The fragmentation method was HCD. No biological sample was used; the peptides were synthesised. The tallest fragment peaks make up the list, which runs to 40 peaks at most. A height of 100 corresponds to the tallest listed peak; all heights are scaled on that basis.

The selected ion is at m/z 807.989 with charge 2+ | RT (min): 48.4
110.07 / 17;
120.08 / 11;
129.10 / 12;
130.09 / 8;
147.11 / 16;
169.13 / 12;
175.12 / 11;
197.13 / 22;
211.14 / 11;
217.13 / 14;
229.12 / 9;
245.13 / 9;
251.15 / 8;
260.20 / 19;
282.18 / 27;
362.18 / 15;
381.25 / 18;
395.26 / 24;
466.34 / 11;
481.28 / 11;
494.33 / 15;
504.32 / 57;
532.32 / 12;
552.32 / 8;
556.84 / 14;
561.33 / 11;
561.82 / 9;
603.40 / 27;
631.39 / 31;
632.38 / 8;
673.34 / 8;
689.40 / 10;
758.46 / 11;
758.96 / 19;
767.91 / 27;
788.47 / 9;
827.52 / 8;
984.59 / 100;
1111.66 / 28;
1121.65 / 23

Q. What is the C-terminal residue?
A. K = lysine.

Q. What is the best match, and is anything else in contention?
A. VPLALHPVVGQPFLK (99%)

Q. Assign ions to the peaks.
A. 110.07 -> Imm-H, 120.08 -> Imm-F, 129.10 -> y1-H2O, 130.09 -> y1-NH3, 147.11 -> y1, 169.13 -> a2, 197.13 -> b2, 211.14 -> internal-PL, 217.13 -> internal-PF-CO, 245.13 -> internal-PF, 251.15 -> internal-LH, 260.20 -> y2, 282.18 -> internal-PLA, 381.25 -> b4, 395.26 -> internal-PLAL, 466.34 -> a5, 481.28 -> internal-PVVGQ, 494.33 -> b5, 504.32 -> y4, 532.32 -> internal-PLALH, 561.33 -> y10 2+, 603.40 -> a6, 631.39 -> b6, 632.38 -> y5, 689.40 -> y6, 758.46 -> y14 2+, 758.96 -> y14 2+ isotope, 788.47 -> y7, 827.52 -> b8, 984.59 -> y9, 1111.66 -> b11, 1121.65 -> y10

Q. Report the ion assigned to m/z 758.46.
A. The signal at m/z 758.46 is annotated y14 2+: the last 14 residues (PLALHPVVGQPFLK), charge 2+.

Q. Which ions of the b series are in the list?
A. b2, b4, b5, b6, b8 and b11.

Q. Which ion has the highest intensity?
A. m/z 984.59: y9, the last 9 residues (PVVGQPFLK), charge 1+.